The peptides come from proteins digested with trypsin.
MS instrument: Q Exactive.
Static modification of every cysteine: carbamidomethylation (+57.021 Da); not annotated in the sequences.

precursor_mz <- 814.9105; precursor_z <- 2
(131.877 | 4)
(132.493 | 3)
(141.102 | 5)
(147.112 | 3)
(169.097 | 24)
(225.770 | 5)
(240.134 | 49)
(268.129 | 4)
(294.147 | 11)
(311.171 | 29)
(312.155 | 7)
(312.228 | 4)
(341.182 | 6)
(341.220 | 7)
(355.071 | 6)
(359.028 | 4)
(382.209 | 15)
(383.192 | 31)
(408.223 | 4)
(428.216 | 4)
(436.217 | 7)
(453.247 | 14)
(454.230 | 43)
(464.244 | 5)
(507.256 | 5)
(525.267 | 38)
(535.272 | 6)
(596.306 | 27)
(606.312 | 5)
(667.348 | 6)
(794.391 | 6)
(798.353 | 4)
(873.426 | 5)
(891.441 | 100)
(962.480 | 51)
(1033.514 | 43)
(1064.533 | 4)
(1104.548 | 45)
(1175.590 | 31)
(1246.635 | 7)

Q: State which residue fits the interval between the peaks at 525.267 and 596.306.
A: Delta = 71.039; match: alanine (A) (residue mass 71.037).

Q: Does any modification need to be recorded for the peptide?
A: Yes, the peptide bears acetylation on the N-terminus.

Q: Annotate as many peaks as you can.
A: 147.112 -> y1 +K, 535.272 -> y5, 606.312 -> y6 +A, 794.391 -> y8 +ST, 891.441 -> y9 +P, 962.480 -> y10 +A, 1033.514 -> y11 +A, 1104.548 -> y12 +A, 1175.590 -> y13 +A, 1246.635 -> y14 +A, 312.155 -> b3 +(+42.01)-ATP, 383.192 -> b4 +A, 454.230 -> b5 +A, 525.267 -> b6 +A, 596.306 -> b7 +A, 667.348 -> b8 +A, 873.426 -> y9-H2O, 294.147 -> b3-H2O, 436.217 -> b5-H2O, 507.256 -> b6-H2O, 141.102 -> PA-CO internal, 169.097 -> PA internal, 240.134 -> PAA internal, 311.171 -> PAAA internal, 341.182 -> TPAA internal, 382.209 -> PAAAA internal, 428.216 -> PSTAA internal, 453.247 -> PAAAAA internal

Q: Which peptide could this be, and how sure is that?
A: (+42.01)-ATPAAAAAAPSTAATSEK
P(correct): 99%

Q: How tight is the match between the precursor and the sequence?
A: The expected m/z is 814.9099, making the error +0.7 ppm.

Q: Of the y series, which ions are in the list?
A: y1, y5, y6, y8, y9, y10, y11, y12, y13 and y14.

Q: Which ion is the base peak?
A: That's y9 at m/z 891.441, in other words the last 9 residues (PSTAATSEK), charge 1+.

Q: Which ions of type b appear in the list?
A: b3, b4, b5, b6, b7 and b8.